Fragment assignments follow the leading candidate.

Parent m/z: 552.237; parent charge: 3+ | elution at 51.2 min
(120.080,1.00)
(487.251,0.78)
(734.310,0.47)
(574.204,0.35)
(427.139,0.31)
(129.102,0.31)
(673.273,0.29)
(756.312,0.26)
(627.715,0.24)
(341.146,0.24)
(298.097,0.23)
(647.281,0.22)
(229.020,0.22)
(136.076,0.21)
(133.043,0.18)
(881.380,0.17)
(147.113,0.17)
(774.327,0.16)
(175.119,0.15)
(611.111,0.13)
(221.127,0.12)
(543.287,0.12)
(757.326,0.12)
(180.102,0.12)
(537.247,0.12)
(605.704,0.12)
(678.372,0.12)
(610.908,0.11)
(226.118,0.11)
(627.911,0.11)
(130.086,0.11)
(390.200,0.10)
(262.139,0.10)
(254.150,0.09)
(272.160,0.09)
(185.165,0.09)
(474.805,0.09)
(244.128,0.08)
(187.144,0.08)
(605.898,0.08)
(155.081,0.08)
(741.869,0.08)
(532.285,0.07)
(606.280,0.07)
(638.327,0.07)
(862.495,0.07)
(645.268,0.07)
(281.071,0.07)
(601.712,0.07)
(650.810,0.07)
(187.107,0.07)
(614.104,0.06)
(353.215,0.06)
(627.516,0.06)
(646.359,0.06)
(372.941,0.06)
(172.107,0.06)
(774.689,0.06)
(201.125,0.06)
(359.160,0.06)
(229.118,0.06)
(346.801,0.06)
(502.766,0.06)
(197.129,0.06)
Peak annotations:
147.113	y1
262.139	y2
390.200	y4
487.251	y5
244.128	y5^2
647.281	y6
734.310	y7
881.380	y8
298.097	b2
427.139	b3
574.204	b4
673.273	b5
774.327	b6
129.102	y1-H2O
130.086	y1-NH3
756.312	b6-H2O
133.043	a1
155.081	int(PG)
201.125	int(VT)
226.118	int(PGA)
341.146	int(PGAD)
120.080	imm(F)
Candidate: C(+57.02)HEFVTFSC(+57.02)PGADK
Assignment confidence: 99%
Calculated mass: 1653.6916 Da
Intensity explained: 59%
Cleavages seen: 11 of 13
Neutral mass: 1653.689 Da
Order not shown by the fragments: C1-H2, G11-A12

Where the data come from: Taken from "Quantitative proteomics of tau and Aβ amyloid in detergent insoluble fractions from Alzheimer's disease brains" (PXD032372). The analysed material came from Homo sapiens. Sample conditions: material: frontal cortex; clinical group: Alzheimer's disease. Protease used: trypsin. Acquisition: HCD on Orbitrap Eclipse.